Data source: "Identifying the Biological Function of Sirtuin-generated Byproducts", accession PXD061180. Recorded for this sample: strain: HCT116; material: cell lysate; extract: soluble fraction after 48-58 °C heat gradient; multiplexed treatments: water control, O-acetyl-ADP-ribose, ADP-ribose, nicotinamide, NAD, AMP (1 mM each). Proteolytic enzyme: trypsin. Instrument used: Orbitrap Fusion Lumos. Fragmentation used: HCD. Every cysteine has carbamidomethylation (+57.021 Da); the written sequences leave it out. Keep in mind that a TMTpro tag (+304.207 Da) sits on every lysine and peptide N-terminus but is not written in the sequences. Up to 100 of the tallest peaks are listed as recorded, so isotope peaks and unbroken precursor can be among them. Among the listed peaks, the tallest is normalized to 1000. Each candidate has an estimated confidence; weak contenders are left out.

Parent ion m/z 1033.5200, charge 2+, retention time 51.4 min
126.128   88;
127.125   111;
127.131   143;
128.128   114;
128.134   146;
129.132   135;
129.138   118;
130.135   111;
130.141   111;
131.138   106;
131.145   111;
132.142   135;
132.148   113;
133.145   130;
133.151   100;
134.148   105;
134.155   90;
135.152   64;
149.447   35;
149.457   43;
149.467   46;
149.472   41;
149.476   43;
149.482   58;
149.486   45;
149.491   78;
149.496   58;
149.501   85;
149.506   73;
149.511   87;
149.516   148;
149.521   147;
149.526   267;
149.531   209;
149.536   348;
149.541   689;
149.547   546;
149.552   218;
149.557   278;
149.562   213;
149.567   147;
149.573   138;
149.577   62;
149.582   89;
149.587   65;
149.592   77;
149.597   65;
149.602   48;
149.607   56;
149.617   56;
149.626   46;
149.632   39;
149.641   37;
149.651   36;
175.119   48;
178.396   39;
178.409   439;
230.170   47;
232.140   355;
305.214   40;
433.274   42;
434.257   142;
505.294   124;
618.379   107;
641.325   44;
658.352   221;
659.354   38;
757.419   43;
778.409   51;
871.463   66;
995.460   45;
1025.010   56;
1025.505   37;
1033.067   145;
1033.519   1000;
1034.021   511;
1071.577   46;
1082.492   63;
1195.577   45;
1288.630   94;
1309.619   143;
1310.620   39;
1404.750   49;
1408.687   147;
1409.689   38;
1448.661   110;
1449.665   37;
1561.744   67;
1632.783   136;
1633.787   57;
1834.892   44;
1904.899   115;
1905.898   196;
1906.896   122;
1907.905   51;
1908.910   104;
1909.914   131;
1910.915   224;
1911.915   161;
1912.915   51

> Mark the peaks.
  175.119 y1 +R
  232.140 y2 +G
  658.352 y6
  757.419 y7 +V
  871.463 y8 +N
  1071.577 y10 +SI
  1288.630 y12 +GC
  1448.661 y13 +C
  1561.744 y14 +L
  1632.783 y15 +A
  434.257 b1 +E
  505.294 b2 +A
  618.379 b3 +L
  778.409 b4 +C
  995.460 b6 +GC
  1082.492 b7 +S
  1195.577 b8 +I
  1309.619 b9 +N
  1408.687 b10 +V
  1834.892 b14
  641.325 y6-NH3
  1025.010 prec-NH3++
  1033.519 prec++
  305.214 cleaved tag
  126.128 tag reporter
  127.125 tag reporter
  127.131 tag reporter
  128.128 tag reporter
  128.134 tag reporter
  129.132 tag reporter
  129.138 tag reporter
  130.135 tag reporter
  130.141 tag reporter
  131.138 tag reporter
  131.145 tag reporter
  132.142 tag reporter
  132.148 tag reporter
  133.145 tag reporter
  133.151 tag reporter
  134.148 tag reporter
  134.155 tag reporter
  135.152 tag reporter
  659.354 y6 13C
  1025.505 prec-NH3++ 13C
  1034.021 prec++ 13C
  1310.620 b9 13C
  1409.689 b10 13C
  1449.665 y13 13C
  1633.787 y15 13C

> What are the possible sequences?
EALCGCSINVPTLDGR (almost certain)

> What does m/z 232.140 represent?
m/z 232.140 represents y2, namely the last 2 residues (GR), charge 1+.

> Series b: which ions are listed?
b1, b2, b3, b4, b6, b7, b8, b9, b10 and b14.